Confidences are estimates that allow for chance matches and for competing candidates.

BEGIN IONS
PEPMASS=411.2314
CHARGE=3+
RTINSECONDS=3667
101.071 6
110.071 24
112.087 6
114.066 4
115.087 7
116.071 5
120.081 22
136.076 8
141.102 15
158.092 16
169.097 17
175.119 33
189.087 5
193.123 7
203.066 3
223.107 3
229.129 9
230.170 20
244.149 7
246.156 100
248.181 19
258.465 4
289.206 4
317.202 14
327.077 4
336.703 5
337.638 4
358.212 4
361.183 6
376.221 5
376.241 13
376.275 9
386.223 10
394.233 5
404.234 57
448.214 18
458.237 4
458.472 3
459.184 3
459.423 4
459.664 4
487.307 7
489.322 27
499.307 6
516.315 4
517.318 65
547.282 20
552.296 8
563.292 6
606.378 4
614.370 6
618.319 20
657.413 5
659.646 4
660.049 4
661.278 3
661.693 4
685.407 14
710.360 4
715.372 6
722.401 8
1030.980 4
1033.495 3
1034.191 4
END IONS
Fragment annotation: 175.119 -> y1 +R, 246.156 -> y2 +A, 361.183 -> y3 +D, 448.214 -> y4 +S, 547.282 -> y5 +V, 618.319 -> y6 +A, 715.372 -> y7 +P, 317.202 -> b1 +(+229.16)-S, 404.234 -> b2 +S, 517.318 -> b3 +L, 614.370 -> b4 +P, 685.407 -> b5 +A, 158.092 -> y1-NH3, 229.129 -> y2-NH3, 386.223 -> b2-H2O, 499.307 -> b3-H2O, 289.206 -> a1, 376.241 -> a2, 489.322 -> a3, 657.413 -> a5, 141.102 -> internal PA-CO, 169.097 -> internal PA, 203.066 -> internal SD, 112.087 -> Imm-R-NH3, 230.170 -> whole tag
Proposed sequence: (+229.16)-SSLPAVSDAR
Confidence: very strong, 99%
Chemical formula: C49[13C]4H91N14[15N]O18
Precursor error: -3.8 ppm
Explained intensity: 68%
Bonds covered: 9 of 9
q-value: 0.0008
Protein match: Actin-binding protein WASF2 (Wasf2, Q8BH43)
Protein's organism: Mus musculus
Precursor neutral mass: 1230.672 Da
Residues the ladder does not order: none

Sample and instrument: Sample from Mus musculus. Sample conditions: material: primary lung fibroblasts; tmt channels: control, hypoosmotic, hyperosmotic, low temperature, high temperature (duplicates) mixed in one run. Protease used: trypsin. Note that the data were acquired on Q Exactive with HCD fragmentation.